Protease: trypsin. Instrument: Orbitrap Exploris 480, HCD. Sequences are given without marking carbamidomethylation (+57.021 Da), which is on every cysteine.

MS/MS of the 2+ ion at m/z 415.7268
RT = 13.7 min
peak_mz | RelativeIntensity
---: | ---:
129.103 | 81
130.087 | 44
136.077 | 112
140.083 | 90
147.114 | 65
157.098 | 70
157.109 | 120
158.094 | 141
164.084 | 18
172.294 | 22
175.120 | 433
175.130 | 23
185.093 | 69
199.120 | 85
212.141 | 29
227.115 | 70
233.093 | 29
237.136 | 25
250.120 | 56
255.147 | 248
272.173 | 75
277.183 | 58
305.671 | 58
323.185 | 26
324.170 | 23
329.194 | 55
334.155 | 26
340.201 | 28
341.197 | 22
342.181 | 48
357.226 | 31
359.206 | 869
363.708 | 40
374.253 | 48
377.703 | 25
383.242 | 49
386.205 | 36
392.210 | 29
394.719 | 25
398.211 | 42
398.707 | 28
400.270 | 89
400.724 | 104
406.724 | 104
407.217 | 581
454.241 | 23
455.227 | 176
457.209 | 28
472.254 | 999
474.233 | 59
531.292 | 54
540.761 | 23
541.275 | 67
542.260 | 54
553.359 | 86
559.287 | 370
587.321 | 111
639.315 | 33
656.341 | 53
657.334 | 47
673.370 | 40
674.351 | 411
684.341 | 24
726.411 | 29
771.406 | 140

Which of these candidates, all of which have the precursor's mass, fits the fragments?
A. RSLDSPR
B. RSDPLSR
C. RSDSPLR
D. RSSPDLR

A
How many b and y ions does each candidate match? 10 for A, 4 for B, 4 for C and 4 for D.

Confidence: 99%
Assignments:
175.12: y(1)
272.17: y(2)
359.21: y(3)
474.23: y(4)
587.32: y(5)
674.35: y(6)
357.23: b(3)
472.25: b(4)
559.29: b(5)
656.34: b(6)
157.11: y(1)-H2O
158.09: y(1)-NH3
255.15: y(2)-NH3
341.20: y(3)-H2O
342.18: y(3)-NH3
457.21: y(4)-NH3
227.12: b(2)-NH3
340.20: b(3)-NH3
454.24: b(4)-H2O
455.23: b(4)-NH3
541.28: b(5)-H2O
542.26: b(5)-NH3
639.32: b(6)-NH3
531.29: a(5)
406.72: precursor-H2O^2
407.22: precursor-NH3^2
157.10: internal SP-CO
185.09: internal SP